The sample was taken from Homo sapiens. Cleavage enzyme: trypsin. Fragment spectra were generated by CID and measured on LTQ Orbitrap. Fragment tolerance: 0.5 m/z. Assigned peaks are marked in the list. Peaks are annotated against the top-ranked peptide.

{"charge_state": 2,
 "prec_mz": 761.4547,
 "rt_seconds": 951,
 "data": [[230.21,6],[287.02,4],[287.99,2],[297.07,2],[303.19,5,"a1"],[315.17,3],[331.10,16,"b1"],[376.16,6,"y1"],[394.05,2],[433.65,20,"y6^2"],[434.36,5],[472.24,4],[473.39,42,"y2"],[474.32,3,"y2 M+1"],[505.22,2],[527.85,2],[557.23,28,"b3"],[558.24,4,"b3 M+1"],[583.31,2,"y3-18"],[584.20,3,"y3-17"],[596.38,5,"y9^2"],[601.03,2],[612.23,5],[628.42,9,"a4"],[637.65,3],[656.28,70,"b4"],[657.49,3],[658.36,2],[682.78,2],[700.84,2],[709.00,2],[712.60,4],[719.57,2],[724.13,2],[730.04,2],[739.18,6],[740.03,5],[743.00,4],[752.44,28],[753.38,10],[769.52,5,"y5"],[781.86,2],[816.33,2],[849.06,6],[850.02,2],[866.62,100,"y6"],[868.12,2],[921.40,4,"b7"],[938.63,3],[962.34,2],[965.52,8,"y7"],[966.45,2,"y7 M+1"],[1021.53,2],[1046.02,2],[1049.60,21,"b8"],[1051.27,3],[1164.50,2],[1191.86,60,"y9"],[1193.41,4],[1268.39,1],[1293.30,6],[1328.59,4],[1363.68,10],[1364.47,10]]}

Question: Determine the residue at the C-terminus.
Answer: K = lysine.

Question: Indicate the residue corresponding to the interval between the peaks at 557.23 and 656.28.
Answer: gap=99.05; residue=valine (V); residue mass=99.07

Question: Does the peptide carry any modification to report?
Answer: Yes. To report: a TMT 6/10/11-plex tag on the N-terminus and a TMT 6/10/11-plex tag on K10.

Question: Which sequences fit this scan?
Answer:
1. (+229.16)-TPEVPPAQPK(+229.16) | 99%

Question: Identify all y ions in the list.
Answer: y1, y2, y5, y6, y7 and y9.